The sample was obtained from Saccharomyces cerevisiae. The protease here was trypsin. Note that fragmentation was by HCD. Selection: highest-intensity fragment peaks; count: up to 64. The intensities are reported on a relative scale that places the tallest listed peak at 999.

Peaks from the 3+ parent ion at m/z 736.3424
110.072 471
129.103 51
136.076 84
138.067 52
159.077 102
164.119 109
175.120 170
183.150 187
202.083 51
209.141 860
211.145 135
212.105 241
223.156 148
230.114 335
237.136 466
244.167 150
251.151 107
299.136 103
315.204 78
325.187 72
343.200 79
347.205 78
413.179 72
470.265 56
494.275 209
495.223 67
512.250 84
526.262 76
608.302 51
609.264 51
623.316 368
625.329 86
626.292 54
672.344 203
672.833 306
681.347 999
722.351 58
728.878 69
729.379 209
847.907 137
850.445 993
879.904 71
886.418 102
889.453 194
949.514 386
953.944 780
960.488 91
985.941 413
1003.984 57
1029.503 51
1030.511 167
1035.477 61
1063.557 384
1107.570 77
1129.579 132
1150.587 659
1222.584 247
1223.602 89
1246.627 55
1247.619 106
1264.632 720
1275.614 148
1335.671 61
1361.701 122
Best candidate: HVPDSEWPRDYEFM(+15.99)NIR [90%]
Chemical formula: C98H139N27O30S | Monoisotopic mass: 2205.9902 Da | Matched intensity: 26% | Backbone bonds with an ion: 4 of 16 | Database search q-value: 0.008 | Source protein: Cytochrome c oxidase subunit 13, mitochondrial (COX13, P32799) | Precursor neutral mass: 2206.005 Da
Ion assignments:
110.072 471 immonium H
129.103 51 none
136.076 84 immonium Y
138.067 52 none
159.077 102 none
164.119 109 none
175.120 170 y1
183.150 187 none
202.083 51 none
209.141 860 a2
211.145 135 none
212.105 241 none
223.156 148 none
230.114 335 none
237.136 466 b2
244.167 150 none
251.151 107 none
299.136 103 none
315.204 78 none
325.187 72 none
343.200 79 none
347.205 78 none
413.179 72 none
470.265 56 none
494.275 209 none
495.223 67 none
512.250 84 none
526.262 76 none
608.302 51 none
609.264 51 none
623.316 368 none
625.329 86 none
626.292 54 none
672.344 203 none
672.833 306 none
681.347 999 none
722.351 58 none
728.878 69 none
729.379 209 none
847.907 137 y13-CH4SO^2+
850.445 993 none
879.904 71 y13^2+
886.418 102 none
889.453 194 none
949.514 386 none
953.944 780 y15-CH4SO^2+
960.488 91 none
985.941 413 y15^2+
1003.984 57 none
1029.503 51 none
1030.511 167 none
1035.477 61 y16^2+
1063.557 384 none
1107.570 77 none
1129.579 132 none
1150.587 659 none
1222.584 247 none
1223.602 89 none
1246.627 55 none
1247.619 106 none
1264.632 720 none
1275.614 148 none
1335.671 61 none
1361.701 122 none